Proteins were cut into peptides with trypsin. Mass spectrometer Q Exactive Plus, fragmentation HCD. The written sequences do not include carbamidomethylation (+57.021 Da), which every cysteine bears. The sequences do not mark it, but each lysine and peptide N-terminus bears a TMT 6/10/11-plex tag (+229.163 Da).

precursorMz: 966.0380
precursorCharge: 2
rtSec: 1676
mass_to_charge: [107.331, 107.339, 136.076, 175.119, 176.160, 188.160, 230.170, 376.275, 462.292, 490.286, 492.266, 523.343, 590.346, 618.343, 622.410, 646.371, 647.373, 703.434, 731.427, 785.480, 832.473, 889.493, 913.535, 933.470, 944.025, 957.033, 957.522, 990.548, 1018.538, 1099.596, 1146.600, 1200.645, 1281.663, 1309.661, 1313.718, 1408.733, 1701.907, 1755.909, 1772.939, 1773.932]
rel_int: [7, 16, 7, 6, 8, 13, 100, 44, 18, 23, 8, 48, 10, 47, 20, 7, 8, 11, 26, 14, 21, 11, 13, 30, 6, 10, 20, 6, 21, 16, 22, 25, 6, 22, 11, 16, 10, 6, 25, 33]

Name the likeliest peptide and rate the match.
PYQLTGEQYVFK
Estimated confidence: high
Alternatives: none found

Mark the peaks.
376.275 [y1], 523.343 [y2], 622.410 [y3], 785.480 [y4], 913.535 [y5], 1099.596 [y7], 1200.645 [y8], 1313.718 [y9], 490.286 [b2], 618.343 [b3], 731.427 [b4], 832.473 [b5], 889.493 [b6], 1018.538 [b7], 1146.600 [b8], 1309.661 [b9], 1408.733 [b10], 462.292 [a2], 590.346 [a3], 703.434 [a4], 990.548 [a7], 1281.663 [a9], 957.033 [parent-H2O++], 957.522 [parent-NH3++], 136.076 [Imm-Y], 230.170 [cleaved tag]

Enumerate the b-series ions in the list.
b2, b3, b4, b5, b6, b7, b8, b9 and b10.